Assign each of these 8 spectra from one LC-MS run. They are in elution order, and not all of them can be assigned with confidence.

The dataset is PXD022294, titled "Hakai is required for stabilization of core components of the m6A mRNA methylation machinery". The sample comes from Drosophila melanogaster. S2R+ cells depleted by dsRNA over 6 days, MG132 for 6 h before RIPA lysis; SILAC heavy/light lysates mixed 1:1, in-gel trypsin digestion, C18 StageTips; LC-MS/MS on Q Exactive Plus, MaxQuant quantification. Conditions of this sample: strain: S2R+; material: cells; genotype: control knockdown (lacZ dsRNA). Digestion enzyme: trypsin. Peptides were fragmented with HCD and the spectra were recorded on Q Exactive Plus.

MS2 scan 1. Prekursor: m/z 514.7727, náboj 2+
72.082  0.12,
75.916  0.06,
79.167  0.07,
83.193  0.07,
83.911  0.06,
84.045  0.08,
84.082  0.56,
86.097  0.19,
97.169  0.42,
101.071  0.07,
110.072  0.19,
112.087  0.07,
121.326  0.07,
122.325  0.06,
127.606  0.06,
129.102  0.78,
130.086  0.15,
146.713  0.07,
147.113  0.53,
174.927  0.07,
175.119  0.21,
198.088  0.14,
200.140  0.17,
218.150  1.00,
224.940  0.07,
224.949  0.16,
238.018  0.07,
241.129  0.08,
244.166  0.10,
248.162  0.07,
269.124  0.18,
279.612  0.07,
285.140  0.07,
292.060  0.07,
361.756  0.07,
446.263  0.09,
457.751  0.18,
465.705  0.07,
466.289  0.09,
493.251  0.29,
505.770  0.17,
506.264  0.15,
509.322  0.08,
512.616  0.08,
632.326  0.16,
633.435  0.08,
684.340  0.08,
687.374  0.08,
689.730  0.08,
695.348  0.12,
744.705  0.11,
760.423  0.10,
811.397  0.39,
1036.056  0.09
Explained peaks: {"E-H2O immonium": 84.045, "K-NH3 immonium": 84.082, "L/I immonium": 86.097, "y1-H2O": 129.102, "y1-NH3": 130.086, "y1": 147.113, "b2": 198.088, "y2-H2O": 200.140, "y2": 218.150, "a3": 241.129, "b3": 269.124, "y4": 446.263, "p-H2O 2+": 505.770, "p-NH3 2+": 506.264, "y6": 632.326, "y7": 760.423, "b8": 811.397}
Potential peptides: {"[Delta:H(2)C(2)]-NGAKGELDAK": 0.70, "other": 0.30}

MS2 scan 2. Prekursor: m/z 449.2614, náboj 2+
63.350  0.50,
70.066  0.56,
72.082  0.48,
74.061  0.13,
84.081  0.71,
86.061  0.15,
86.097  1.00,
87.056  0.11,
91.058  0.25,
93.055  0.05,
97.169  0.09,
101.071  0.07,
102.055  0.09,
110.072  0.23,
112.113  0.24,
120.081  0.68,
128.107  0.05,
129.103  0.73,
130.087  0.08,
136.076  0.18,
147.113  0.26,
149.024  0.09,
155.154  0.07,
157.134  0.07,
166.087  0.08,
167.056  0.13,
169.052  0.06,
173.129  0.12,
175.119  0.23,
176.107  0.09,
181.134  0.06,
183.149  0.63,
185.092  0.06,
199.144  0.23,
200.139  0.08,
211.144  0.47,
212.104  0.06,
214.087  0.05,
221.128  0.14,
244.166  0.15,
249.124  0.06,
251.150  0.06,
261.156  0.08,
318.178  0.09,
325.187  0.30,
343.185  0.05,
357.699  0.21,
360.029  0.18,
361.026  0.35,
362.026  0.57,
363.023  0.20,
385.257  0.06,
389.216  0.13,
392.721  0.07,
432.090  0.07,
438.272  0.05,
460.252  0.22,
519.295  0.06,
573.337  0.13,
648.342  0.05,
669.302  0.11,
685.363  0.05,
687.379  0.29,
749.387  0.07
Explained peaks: {"K-NH3 immonium": 84.081, "L/I immonium": 86.097, "N immonium": 87.056, "a1": 112.113, "y1-H2O": 129.103, "y1-NH3": 130.087, "y1": 147.113, "a2": 183.149, "b2": 211.144, "y2": 261.156, "y3": 318.178, "b3": 325.187, "y4": 389.216, "b4": 438.272, "y5": 460.252, "y6": 573.337, "y7": 687.379}
Potential peptides: {"[Delta:H(2)C(2)]-LANIAAGNK": 0.85, "other": 0.15}
Explained intensity: 42%

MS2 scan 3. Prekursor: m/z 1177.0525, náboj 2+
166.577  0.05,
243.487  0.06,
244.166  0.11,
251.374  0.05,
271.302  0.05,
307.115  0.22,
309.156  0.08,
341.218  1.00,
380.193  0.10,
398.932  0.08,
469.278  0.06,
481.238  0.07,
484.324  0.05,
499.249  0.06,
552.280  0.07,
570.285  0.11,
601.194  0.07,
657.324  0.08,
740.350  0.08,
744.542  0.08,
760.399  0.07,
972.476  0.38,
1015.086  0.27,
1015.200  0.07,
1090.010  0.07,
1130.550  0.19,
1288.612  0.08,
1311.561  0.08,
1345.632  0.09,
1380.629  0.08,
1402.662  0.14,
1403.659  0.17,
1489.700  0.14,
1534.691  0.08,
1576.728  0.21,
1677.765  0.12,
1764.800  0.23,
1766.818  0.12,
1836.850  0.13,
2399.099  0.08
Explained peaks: {"y2": 244.166, "y3": 341.218, "y4": 469.278, "b6-H2O": 499.249, "b7-H2O": 570.285, "b8-H2O": 657.324, "y6": 760.399, "y8": 972.476, "y10": 1130.550, "y12": 1288.612, "y13": 1345.632, "b17": 1380.629, "y14": 1402.662, "y14 M+1": 1403.659, "y15": 1489.700, "y16": 1576.728, "y17": 1677.765, "y18": 1764.800}
Potential peptides: {"ATATATASTSSGGSAGTPDQYQPPK at M+1": 0.99}
Explained intensity: 62%

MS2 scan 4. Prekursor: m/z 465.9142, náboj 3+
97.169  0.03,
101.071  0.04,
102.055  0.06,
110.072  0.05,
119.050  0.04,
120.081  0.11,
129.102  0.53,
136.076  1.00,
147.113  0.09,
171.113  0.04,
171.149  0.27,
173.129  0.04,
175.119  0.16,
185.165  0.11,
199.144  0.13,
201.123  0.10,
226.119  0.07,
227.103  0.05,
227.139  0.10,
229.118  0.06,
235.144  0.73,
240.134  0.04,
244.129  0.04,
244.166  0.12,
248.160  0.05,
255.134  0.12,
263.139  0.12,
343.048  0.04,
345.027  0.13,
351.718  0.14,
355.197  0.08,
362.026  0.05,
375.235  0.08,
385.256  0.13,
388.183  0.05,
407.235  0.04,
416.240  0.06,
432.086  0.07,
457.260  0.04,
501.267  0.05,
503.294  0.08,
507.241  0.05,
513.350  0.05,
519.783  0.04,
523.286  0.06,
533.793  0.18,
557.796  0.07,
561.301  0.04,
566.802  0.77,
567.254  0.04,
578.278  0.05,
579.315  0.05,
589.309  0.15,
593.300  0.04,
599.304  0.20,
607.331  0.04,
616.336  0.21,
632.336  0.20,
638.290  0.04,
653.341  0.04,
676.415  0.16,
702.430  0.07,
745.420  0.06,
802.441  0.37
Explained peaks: {"Q immonium": 101.071, "E immonium": 102.055, "Y immonium": 136.076, "int. GI": 171.113, "int. SI-CO": 173.129, "y1": 175.119, "int. SI": 201.123, "a2": 235.144, "int. DK": 244.129, "b2": 263.139, "y3": 375.235, "int. SDKG": 388.183, "y8-NH3 2+": 457.260, "y4": 503.294, "y9 2+": 523.286, "y10-H2O 2+": 557.796, "y10 2+": 566.802, "y11-H2O 2+": 607.331, "y11 2+": 616.336, "y5": 632.336, "y6": 745.420, "y7": 802.441}
Potential peptides: {"YVSDKGIEQSIR at M+1": 0.99}
Explained intensity: 53%

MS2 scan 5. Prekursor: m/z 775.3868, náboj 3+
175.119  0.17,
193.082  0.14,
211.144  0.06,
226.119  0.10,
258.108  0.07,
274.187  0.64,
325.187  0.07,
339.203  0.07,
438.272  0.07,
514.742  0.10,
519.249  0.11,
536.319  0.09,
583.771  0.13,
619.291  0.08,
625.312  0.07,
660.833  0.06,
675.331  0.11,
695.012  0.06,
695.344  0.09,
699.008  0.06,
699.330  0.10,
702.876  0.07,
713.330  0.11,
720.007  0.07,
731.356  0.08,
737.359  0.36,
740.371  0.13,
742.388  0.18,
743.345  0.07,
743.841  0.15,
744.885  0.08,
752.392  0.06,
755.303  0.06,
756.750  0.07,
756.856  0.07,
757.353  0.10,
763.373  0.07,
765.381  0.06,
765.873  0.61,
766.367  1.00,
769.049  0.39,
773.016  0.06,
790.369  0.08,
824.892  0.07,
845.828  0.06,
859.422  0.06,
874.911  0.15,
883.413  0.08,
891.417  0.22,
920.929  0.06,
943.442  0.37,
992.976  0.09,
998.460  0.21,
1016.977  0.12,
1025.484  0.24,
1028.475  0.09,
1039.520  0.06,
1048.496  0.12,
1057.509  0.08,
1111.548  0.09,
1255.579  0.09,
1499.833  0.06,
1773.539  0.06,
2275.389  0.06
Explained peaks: {"y1": 175.119, "b2": 211.144, "y2": 274.187, "int. PQV": 325.187, "b3": 339.203, "b4": 438.272, "y9 2+": 514.742, "y19 3+": 737.359, "p-H2O 3+": 769.049, "y7": 790.369, "y15 2+": 874.911, "y8": 891.417, "y16 2+": 943.442, "y17 2+": 992.976, "b18-NH3 2+": 1016.977, "b18 2+": 1025.484, "y9": 1028.475, "y18-NH3 2+": 1048.496}
Potential peptides: {"LPQVHTQIQSYHTANSEDVR at M+1": 0.90}
Explained intensity: 39%
Taxon: Drosophila melanogaster

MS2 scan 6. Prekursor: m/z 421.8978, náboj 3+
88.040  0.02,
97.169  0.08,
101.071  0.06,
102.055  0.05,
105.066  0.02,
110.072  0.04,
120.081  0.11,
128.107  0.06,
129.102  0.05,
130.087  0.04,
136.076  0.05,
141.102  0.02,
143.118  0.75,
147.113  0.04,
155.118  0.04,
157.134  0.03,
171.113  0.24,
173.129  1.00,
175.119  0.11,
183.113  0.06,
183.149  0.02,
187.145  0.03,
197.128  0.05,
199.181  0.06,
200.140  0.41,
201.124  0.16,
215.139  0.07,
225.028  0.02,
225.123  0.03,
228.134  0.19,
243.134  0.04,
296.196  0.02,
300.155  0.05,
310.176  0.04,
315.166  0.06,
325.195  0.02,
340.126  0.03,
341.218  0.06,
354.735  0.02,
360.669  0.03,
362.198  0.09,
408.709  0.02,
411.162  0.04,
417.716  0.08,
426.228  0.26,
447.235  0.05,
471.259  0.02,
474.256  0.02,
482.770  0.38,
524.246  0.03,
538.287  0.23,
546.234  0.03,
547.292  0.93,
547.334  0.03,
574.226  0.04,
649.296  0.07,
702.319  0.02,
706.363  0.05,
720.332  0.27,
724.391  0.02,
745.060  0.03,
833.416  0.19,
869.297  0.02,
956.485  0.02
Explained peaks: {"D immonium": 88.040, "H immonium": 110.072, "y1-H2O": 129.102, "y1-NH3": 130.087, "Y immonium": 136.076, "y1": 147.113, "a2": 173.129, "b2-H2O": 183.113, "b2": 201.124, "y2": 310.176, "b3": 315.166, "int. SDH": 340.126, "int. INL": 341.218, "y6 2+": 360.669, "int. ASDH": 411.162, "y3": 447.235, "y5": 649.296, "y6-H2O": 702.319, "y6": 720.332, "y7": 833.416}
Potential peptides: {"SINLIASDHYK at M+3": 0.90, "GLEIQGTFSRR": 0.05}
Another sequence also explains some of the peaks.
Explained intensity: 32%

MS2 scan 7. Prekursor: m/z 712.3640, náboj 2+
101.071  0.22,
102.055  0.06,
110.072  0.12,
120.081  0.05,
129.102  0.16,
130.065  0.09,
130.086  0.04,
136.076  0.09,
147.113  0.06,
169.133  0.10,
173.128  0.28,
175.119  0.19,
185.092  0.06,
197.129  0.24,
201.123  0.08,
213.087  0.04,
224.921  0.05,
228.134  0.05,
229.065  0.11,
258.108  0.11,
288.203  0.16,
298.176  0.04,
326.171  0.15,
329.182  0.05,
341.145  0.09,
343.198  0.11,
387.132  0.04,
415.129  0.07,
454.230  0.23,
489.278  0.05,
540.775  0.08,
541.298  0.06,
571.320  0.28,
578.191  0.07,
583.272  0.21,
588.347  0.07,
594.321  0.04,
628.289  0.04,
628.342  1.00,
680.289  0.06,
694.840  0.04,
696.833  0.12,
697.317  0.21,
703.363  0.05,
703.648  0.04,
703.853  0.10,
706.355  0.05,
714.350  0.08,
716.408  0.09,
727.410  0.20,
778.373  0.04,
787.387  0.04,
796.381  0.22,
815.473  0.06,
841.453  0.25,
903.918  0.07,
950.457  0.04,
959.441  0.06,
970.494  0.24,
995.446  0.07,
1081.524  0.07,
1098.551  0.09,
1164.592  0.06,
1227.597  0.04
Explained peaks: {"Q immonium": 101.071, "E immonium": 102.055, "a2": 169.133, "y1": 175.119, "b2": 197.129, "int. EQ": 258.108, "y2": 288.203, "a3": 298.176, "b3": 326.171, "int. GPGE": 341.145, "b4": 454.230, "y10-H2O 2+": 540.775, "y5": 571.320, "b5": 583.272, "y6": 628.342, "b6-NH3": 680.289, "b6": 697.317, "p-H2O 2+": 703.363, "p-NH3 2+": 703.853, "y7": 727.410, "b7-H2O": 778.373, "b7": 796.381, "y8": 841.453, "b9": 950.457, "y9": 970.494, "y10-NH3": 1081.524, "y10": 1098.551, "y11": 1227.597}
Potential peptides: {"[Delta:H(2)C(2)]-LGEQENVGPGEIR": 0.85, "other": 0.15}
Explained intensity: 64%
Taxon: Drosophila melanogaster

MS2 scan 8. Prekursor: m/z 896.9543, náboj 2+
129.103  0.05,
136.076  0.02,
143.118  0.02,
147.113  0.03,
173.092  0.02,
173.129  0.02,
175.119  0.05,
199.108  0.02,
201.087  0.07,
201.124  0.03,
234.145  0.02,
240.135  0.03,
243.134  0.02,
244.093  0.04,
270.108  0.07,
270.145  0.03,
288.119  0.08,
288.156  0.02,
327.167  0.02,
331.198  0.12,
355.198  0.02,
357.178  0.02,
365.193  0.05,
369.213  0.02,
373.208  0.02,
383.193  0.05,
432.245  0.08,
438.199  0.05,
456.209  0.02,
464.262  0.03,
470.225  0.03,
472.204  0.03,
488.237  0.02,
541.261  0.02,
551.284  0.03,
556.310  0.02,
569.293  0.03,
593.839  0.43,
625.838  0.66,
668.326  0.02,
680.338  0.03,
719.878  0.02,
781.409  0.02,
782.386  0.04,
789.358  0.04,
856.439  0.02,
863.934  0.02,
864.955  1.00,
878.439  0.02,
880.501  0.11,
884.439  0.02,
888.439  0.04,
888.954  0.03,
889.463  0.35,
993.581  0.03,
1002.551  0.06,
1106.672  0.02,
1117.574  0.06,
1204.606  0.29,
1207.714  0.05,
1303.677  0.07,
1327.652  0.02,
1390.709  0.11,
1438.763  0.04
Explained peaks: {"y1-H2O": 129.103, "y1": 147.113, "a2": 173.092, "b2": 201.087, "y2": 234.145, "b3-H2O": 270.108, "int. SLS-H2O": 270.145, "b3": 288.119, "int. SLS": 288.156, "y3": 331.198, "b4-H2O": 383.193, "y4": 432.245, "b5-H2O": 470.225, "b5": 488.237, "b6-H2O": 569.293, "b8": 789.358, "b9-H2O": 884.439, "y9": 889.463, "y10": 1002.551, "y11": 1117.574, "y12": 1204.606, "y13": 1303.677, "y14": 1390.709}
Potential peptides: {"AESLSVSDIPSSSVTPSK at M+2": 0.99}
Explained intensity: 35%
Taxon: Drosophila melanogaster